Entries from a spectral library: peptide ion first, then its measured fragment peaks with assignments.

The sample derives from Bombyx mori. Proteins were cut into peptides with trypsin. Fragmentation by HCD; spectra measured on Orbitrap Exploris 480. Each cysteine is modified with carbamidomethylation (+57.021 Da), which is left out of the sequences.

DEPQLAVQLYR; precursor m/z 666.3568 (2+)
147.114 32
157.135 9
159.094 8
169.098 8
171.078 20
173.130 8
175.120 33 y1
181.062 11
183.151 8
185.130 9
198.125 19
199.073 67
199.182 48
201.125 9
217.083 27 a2
223.157 10
226.120 93
227.177 15
242.152 11
243.110 18
245.078 13 b2
245.132 8
249.163 12
251.152 21
270.147 19
294.184 14
298.142 13
326.175 7
338.185 10 y2
339.206 20 internal PQL
381.179 14
399.188 8
406.174 11
407.176 13
410.245 8 internal PQLA
451.271 9 y3
462.275 47
486.788 9
535.809 14 y9-NH3²⁺
544.321 26 y9²⁺
579.330 24 y4
615.809 11
624.815 15
648.266 16
659.397 9
678.399 38 y5
684.444 9
698.348 9
707.357 7
733.431 15
749.436 84 y6
771.487 8
772.488 10
774.416 9
804.471 18
862.522 100 y7
941.428 13
973.479 17
990.581 32 y8
1034.561 12
1081.514 8
1086.524 11
1087.639 32 y9
1104.492 21
Match probability: 99%

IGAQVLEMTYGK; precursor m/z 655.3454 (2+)
136.077 69 imm(Y)
141.103 44
143.119 48 a2
147.114 48 y1
155.119 20
159.093 30
159.113 14
169.135 19
171.114 68 b2
173.093 9
173.130 11
175.120 42
183.079 14
183.114 24
187.087 12
197.130 14
198.125 16
199.182 25
200.105 28
200.141 100
204.136 30 y2
227.177 10
228.136 34
233.167 13
242.152 19 b3
243.133 10
257.126 27 internal GAQ
259.179 19
260.200 24
261.158 11
272.178 24
279.135 16
300.174 23
329.199 22
356.195 14 internal GAQV
357.193 10
367.200 31 y3
370.210 20 b4
375.232 9
468.249 28 y4
483.291 17
599.290 30 y5
622.344 9
628.386 11
637.364 14
658.397 13
728.334 32 y6
739.389 14
752.389 10
771.480 17
801.497 11
841.419 59 y7
854.416 10
855.436 33
911.441 33
936.496 9
940.487 40 y8
954.507 46
1010.512 25
1051.525 28 y9-NH3
1111.618 16
1140.591 16
1196.605 29 y11
1198.640 17
Match probability: 99%

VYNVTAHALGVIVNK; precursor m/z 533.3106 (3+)
169.098 9
175.120 9
185.166 24
186.125 28
195.187 14
200.104 6
209.104 10
213.162 7
214.120 17
223.182 13
226.120 19
235.146 100 a2
241.193 34
244.131 17 y2-NH3
246.183 6
251.179 6
261.158 55 y2
263.141 23 b2
269.189 7
270.184 7 internal LGV
278.116 26
297.158 9
310.152 6 internal TAH
315.206 6 y6²⁺
322.190 6 internal HAL
360.227 22 y3
368.197 6
377.185 11 b3
381.186 5
473.311 12 y4
475.797 10 y9²⁺
495.273 6
523.270 8
553.213 6
561.840 8 y11²⁺
580.312 10
591.364 7
594.300 11
629.404 15 y6
650.366 10
651.353 21
653.362 5
668.400 6 y13²⁺
707.387 12
734.388 30
742.489 13 y7
749.439 6
757.375 7
763.450 5
764.420 11
798.387 34
813.529 18 y8
847.470 9
853.455 14
862.518 7
863.481 22
911.472 8
927.473 5
950.587 14 y9
976.567 14
1021.623 7 y10
1026.539 12 b10
1122.675 10 y11
1139.631 7
Match probability: 99%

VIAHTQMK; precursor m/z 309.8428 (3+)
101.072 7 imm(Q)
101.108 6 imm(K)
102.056 13
104.053 14 imm(M)
110.072 47 imm(H)
112.088 5
119.083 5
128.108 5
129.103 100 y1-H2O
130.087 53 y1-NH3
136.077 20
141.103 5
147.114 90 y1
157.134 14 internal IA-CO
165.103 6
166.062 7
175.120 24
181.110 12 internal AH-CO
183.114 18
185.130 6 internal IA
185.166 28 a2
187.145 17
189.963 5
192.078 11
193.099 6
199.182 7
201.125 8
209.105 28 internal AH
210.937 6
211.109 6
224.936 5
230.115 18 internal TQ
239.115 8 internal HT
249.932 6
260.198 17
261.157 5
267.943 9
274.187 5
278.155 17 y2
286.923 36
288.203 9
305.140 6
313.660 20 y5-H2O²⁺
322.190 8 internal IAH
322.665 33 y5²⁺
343.210 10
344.213 11
349.177 11 y6-H2O²⁺
358.185 22 y6²⁺
367.177 7 internal HTQ
388.205 6 y3-H2O
389.189 6 y3-NH3
406.212 12 y3
424.223 13
438.212 8 internal AHTQ
498.217 6 internal HTQM
500.279 7
504.286 10
507.263 33 y4
518.260 6
553.269 6
626.314 5 y5-H2O
644.322 16 y5
715.359 14 y6
Match probability: 99%

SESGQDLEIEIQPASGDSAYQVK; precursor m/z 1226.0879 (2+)
217.083 5 b2
243.136 4 internal LE
246.183 4 y2
273.121 7 internal SGQ
301.116 4 internal GQD
304.116 4 b3
356.230 4 y3-H2O
357.219 4 y3-NH3
358.164 5 internal DLE
374.242 7 y3
378.164 4
388.149 12 internal SGQD
428.180 4 internal PASGD
471.180 5
489.196 6 b5
499.181 4
501.235 4
537.308 10 y4
568.212 3
586.216 12 b6-H2O
587.209 3
600.302 3
604.225 11 b6
608.343 4 y5
612.266 5
630.277 9
672.290 4
679.266 3
681.287 3
682.275 3
689.319 3 a7
695.379 16 y6
699.301 10 b7-H2O
700.295 4
717.312 9 b7
743.368 4
749.318 4
810.334 4
811.316 3
828.344 11 b8-H2O
846.352 16 b8
867.423 9 y8
872.403 5
877.375 8
941.427 7 b9-H2O
954.456 12 y9
959.436 9 b9
976.442 8
1025.496 4 y10
1070.472 6 b10-H2O
1088.483 11 b10
1104.535 5 y11-H2O
1122.550 100 y11
1201.567 4 b11
1232.595 9 y12-H2O
1233.586 27 y12-NH3
1250.610 16 y12
1363.695 16 y13
1474.733 4 y14-H2O
1475.724 4 y14-H2O M+1
1492.739 24 y14
1605.821 15 y15
1734.868 10 y16
1847.970 3
Match probability: 99%

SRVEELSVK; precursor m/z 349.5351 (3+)
110.072 8
112.088 3 imm(R-NH3)
115.022 3
120.082 9
128.108 4
129.066 3
129.103 49 y1-H2O
129.115 3 imm(R)
130.051 24
130.087 60 y1-NH3
136.077 18
138.068 4
141.104 3
147.114 100 y1
159.114 48 internal SV-CO
173.627 4
175.121 8
183.114 3 internal LS-H2O
185.092 3
187.111 9 internal SV
197.130 7
201.125 12 internal LS
209.105 6
215.141 4 y4-NH3²⁺
222.633 6
223.655 3 y4²⁺
225.127 3
227.087 3
227.115 72 b2-NH3
228.171 3 y2-H2O
228.282 6
241.083 10 internal EE-H2O
244.142 72 b2
246.183 29 y2
253.093 3
259.096 3 internal EE
260.003 4
282.183 3
283.179 3
294.148 4
308.162 4
310.151 3
312.158 8 internal ELS-H2O
315.215 19 a3
326.185 5 b3-NH3
330.167 3 internal ELS
333.216 66 y3
343.211 38 b3
365.221 3
395.200 3
428.288 3 y4-H2O
444.259 21 a4
446.300 22 y4
454.246 3 b4-H2O
472.254 61 b4
555.296 5
557.335 9 y5-H2O
573.302 32 a5
575.344 10 y5
583.287 9 b5-H2O
601.299 59 b5
668.365 6
686.385 3 a6
714.379 4 b6
Match probability: 99%